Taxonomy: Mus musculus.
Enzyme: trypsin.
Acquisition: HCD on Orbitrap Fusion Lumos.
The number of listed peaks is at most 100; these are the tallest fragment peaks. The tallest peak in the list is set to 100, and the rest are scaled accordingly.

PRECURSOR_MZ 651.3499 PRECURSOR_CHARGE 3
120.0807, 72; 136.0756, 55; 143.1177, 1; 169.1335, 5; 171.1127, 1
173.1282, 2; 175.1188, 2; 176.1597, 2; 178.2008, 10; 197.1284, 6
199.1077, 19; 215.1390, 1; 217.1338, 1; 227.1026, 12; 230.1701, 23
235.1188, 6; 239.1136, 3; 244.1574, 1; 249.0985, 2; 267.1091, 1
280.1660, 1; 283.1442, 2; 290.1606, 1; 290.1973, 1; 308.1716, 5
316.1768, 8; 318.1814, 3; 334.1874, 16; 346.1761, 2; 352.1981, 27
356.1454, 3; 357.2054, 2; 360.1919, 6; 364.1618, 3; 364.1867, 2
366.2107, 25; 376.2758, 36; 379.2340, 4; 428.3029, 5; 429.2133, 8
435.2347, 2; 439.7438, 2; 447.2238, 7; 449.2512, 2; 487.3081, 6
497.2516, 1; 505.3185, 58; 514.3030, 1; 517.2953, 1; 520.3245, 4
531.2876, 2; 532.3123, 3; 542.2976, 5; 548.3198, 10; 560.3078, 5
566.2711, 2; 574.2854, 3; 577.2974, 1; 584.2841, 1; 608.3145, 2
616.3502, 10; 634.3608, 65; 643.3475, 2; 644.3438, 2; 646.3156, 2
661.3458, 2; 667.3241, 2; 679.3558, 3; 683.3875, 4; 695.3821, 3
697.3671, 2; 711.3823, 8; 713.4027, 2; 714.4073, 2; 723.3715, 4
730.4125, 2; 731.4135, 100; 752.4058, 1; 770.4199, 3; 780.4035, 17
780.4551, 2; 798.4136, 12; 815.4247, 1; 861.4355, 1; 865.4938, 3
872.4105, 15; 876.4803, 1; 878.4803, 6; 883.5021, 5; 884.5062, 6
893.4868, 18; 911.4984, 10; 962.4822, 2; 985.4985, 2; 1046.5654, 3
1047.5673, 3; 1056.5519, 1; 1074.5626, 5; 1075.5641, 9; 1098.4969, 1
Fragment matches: y1 +K[TMT6plex] = 376.2758; y2 +E = 505.3185; y3 +E = 634.3608; y4 +P = 731.4135; y4^2 = 366.2107; y5 +F = 878.4803; y5^2 = 439.7438; y10^2 = 752.4058; b2 +IT = 215.1390; b3 +H = 352.1981; b4 +P = 449.2512; b5 +V = 548.3198; b6 +Y = 711.3823; b7 +S = 798.4136; b8 +L = 911.4984; b9 +Y = 1074.5626; y2-H2O = 487.3081; y2-H2O^2 = 244.1574; y3-H2O = 616.3502; y4-H2O = 713.4027; y4-H2O^2 = 357.2054; b2-H2O = 197.1284; b3-H2O = 334.1874; b7-H2O = 780.4035; b8-H2O = 893.4868; b9-H2O = 1056.5519; a5 = 520.3245; a6 = 683.3875; a7 = 770.4199; a8 = 883.5021; a9 = 1046.5654; int PE-CO = 199.1077; int PE = 227.1026; int HP = 235.1188; int TH = 239.1136; int YSL-H2O = 346.1761; int PEE = 356.1454; int PVY = 360.1919; int YSL = 364.1867; int THPV = 435.2347; int PVYS = 447.2238; int HPVY = 497.2516; int PVYSL = 560.3078; int PVYSLY = 723.3715; immonium F = 120.0807; immonium Y = 136.0756; whole tag = 230.1701; a9 13C = 1047.5673
Candidate: ITHPVYSLYFPEEK[TMT6plex]
Conf.: 99%
Runners-up: none
Monoisotopic mass: 1951.0294 Da; Error: -0.8 ppm